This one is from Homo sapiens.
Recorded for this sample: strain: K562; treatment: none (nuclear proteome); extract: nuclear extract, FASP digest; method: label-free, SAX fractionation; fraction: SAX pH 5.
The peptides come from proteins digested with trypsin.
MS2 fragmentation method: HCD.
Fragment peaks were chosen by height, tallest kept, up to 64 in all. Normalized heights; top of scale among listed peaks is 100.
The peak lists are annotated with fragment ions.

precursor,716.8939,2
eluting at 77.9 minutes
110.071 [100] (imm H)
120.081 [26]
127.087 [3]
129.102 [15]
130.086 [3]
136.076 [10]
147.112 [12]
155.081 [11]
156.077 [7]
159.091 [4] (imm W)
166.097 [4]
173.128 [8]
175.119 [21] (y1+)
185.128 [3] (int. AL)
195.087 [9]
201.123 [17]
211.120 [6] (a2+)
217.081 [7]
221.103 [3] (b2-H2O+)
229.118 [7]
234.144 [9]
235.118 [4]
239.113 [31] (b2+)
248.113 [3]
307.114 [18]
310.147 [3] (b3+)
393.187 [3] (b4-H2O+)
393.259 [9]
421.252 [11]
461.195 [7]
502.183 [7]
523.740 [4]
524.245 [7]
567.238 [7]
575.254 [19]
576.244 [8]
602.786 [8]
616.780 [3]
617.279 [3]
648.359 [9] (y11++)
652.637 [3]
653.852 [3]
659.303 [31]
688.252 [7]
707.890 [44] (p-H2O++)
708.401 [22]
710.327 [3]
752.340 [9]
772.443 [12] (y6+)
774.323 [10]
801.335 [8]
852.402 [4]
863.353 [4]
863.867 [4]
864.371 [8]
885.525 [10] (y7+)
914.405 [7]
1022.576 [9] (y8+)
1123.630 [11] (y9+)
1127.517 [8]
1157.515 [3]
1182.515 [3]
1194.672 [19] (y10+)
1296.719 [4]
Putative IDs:
1. HTATHLLNWALR | secure
Modified residues: none
Mass error: -0.2 ppm
Protein: Alanine--tRNA ligase, mitochondrial (AARS2, Q5JTZ9)
Protein positions: 632-643